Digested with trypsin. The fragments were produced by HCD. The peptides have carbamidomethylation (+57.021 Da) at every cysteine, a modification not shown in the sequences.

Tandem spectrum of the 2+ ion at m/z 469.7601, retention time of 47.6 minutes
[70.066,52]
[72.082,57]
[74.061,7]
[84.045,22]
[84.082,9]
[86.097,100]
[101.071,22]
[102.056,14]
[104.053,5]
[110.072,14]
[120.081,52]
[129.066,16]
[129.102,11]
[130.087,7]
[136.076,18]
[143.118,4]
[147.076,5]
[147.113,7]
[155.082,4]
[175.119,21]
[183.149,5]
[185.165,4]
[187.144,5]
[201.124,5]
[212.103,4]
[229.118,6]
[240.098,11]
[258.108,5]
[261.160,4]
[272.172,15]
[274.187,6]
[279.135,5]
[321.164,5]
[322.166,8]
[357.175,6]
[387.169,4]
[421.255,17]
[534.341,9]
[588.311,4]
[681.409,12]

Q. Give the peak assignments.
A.
y1 175.119
y2 274.187
y3 421.255
y4 534.341
y5 681.409
b2 258.108
b2-H2O 240.098
b3-H2O 387.169
a1 102.056
FL internal 261.160
V immonium 72.082
E-H2O immonium 84.045
L/I immonium 86.097
Q immonium 101.071
F immonium 120.081

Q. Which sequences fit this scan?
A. EQFLFVR
Confidence: almost certain